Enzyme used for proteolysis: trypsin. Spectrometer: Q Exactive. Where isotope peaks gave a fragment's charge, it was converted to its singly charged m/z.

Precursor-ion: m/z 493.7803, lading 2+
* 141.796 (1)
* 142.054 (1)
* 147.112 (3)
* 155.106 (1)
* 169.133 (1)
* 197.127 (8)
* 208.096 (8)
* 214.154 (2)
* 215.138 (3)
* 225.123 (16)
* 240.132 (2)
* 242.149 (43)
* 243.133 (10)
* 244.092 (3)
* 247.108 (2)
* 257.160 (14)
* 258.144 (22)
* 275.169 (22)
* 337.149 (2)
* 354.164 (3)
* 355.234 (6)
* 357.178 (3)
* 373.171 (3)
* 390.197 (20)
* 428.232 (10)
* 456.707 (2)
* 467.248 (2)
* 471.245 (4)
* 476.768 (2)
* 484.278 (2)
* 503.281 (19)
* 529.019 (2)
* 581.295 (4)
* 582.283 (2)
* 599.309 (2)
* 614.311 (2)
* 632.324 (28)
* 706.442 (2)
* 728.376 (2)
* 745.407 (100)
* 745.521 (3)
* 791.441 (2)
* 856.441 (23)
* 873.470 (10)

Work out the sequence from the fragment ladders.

The precursor's neutral mass is 985.546 Da, given m/z 493.7803 and charge 2+.

y series | from C-terminus | start H2O + H+ (19.018):
y1 147.112: +128.094 = K
y2 275.169: +128.057 = Q
y3 390.197: +115.028 = D
y4 503.281: +113.084 = L/I
y5 632.324: +129.043 = E
y6 745.407: +113.083 = L/I
y7 873.470: +128.063 = Q
Last y ion to MH+: 113.08 = L/I

From a start of one proton (1.007), the b ions read from the N-terminal end:
b2 242.149: +241.142 = a gap that could be L/I + Q
b3 355.234: +113.085 = L/I
b4 484.278: +129.044 = E

Answer: the peptide is LQLEIDQK, with calculated mass 985.544 Da. The ladders do not distinguish L from I.

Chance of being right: 99%
Fragment matches: 147.112: y1; 275.169: y2; 390.197: y3; 503.281: y4; 632.324: y5; 745.407: y6; 873.470: y7; 242.149: b2; 355.234: b3; 484.278: b4; 257.160: y2-H2O; 258.144: y2-NH3; 373.171: y3-NH3; 614.311: y5-H2O; 728.376: y6-NH3; 856.441: y7-NH3; 428.232: y7-H2O^2+; 225.123: b2-NH3; 467.248: b4-NH3; 214.154: a2; 215.138: int(LE-CO); 243.133: int(LE); 244.092: int(DQ); 357.178: int(IDQ); 471.245: int(LEID)